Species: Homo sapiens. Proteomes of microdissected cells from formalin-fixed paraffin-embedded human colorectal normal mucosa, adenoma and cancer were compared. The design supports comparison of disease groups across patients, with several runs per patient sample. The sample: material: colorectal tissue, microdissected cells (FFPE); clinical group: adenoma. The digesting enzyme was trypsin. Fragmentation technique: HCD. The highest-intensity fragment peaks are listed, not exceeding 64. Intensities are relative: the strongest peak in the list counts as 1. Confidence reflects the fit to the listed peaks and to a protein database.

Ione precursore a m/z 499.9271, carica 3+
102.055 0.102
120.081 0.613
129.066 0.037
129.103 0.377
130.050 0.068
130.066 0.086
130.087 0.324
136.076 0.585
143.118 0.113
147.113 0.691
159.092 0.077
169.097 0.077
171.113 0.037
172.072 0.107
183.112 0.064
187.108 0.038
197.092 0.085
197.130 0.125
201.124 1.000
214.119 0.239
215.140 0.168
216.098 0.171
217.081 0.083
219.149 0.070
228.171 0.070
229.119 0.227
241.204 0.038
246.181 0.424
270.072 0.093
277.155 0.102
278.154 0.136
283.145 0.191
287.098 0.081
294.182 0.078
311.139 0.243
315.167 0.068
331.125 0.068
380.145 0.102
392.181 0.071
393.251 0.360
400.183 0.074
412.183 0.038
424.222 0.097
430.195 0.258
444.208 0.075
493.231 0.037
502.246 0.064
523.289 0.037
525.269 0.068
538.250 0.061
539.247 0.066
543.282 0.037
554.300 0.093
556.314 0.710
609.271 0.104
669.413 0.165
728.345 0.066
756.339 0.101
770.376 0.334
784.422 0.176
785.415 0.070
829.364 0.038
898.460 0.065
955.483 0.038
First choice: VNTDLGNDLYFVK 99%
Modified residues: none
Error: +5.6 ppm
Intensity explained: 78%
Source protein: RNA polymerase-associated protein LEO1 (LEO1, Q8WVC0)
Protein's organism: Homo sapiens
Observed mass: 1496.759 Da
Order taken from the database: V1-N2
Peak identities:
- 147.113: y1
- 246.181: y2
- 393.251: y3
- 197.130: y3 2+
- 556.314: y4
- 784.422: y6
- 898.460: y7
- 955.483: y8
- 214.119: b2
- 315.167: b3
- 430.195: b4
- 543.282: b5
- 829.364: b8
- 129.103: y1-H2O
- 130.087: y1-NH3
- 228.171: y2-H2O
- 197.092: b2-NH3
- 412.183: b4-H2O
- 525.269: b5-H2O
- 143.118: internal LG-CO
- 171.113: internal LG
- 172.072: internal GN
- 201.124: internal DL-CO
- 216.098: internal NT
- 217.081: internal TD
- 229.119: internal DL
- 277.155: internal LY
- 283.145: internal YF-CO
- 287.098: internal GND
- 311.139: internal YF
- 331.125: internal NTD
- 392.181: internal DLY
- 400.183: internal DLGN
- 424.222: internal LYF
- 444.208: internal NTDL
- 523.289: internal LYFV
- 539.247: internal DLYF
- 120.081: imm. F
- 136.076: imm. Y